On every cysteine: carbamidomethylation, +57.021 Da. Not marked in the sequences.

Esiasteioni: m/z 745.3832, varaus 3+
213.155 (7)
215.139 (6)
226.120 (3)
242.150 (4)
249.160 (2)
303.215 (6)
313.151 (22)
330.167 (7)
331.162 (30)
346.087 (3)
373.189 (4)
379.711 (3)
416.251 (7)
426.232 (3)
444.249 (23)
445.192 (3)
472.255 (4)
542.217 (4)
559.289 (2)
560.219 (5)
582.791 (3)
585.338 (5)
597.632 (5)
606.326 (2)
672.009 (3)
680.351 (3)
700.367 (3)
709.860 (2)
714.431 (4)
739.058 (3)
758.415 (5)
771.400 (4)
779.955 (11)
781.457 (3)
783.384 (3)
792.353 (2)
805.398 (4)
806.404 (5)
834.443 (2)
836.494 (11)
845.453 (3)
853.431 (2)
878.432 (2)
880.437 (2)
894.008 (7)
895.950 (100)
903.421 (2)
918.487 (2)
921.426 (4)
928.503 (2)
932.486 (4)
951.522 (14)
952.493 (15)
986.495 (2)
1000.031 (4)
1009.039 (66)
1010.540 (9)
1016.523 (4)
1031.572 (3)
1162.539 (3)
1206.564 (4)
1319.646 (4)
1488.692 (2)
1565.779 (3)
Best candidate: TTQIPQFVIDAVDAETSDKR (confidence 99%)
PTMs: none | Chemical formula: C96H156N26O35 | Error: +2.3 ppm | Matched intensity: 53% | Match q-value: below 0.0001
Peak identities:
226.120 PQ internal
242.150 QI internal
303.215 y_2+
313.151 b_3-H2O+
331.162 b_3+
373.189 PQF internal
416.251 a_4+
426.232 b_4-H2O+
444.249 b_4+
472.255 PQFV internal
585.338 PQFVI internal
606.326 y_5+
700.367 PQFVID internal
709.860 y_13++
806.404 y_7+
895.950 y_16++
903.421 y_8-H2O+
921.426 y_8+
952.493 y_17++
1016.523 y_18++
1206.564 y_11+
1319.646 y_12+
1565.779 y_14+

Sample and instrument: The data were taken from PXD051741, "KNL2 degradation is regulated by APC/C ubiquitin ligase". Sample species: Arabidopsis thaliana. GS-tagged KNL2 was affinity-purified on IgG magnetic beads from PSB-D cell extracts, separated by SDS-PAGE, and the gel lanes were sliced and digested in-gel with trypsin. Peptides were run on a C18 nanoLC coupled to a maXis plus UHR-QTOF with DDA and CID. Conditions of this sample: extract: IgG bead affinity purification, in-gel tryptic digest. Enzyme used for proteolysis: trypsin. The measurements were made on maXis.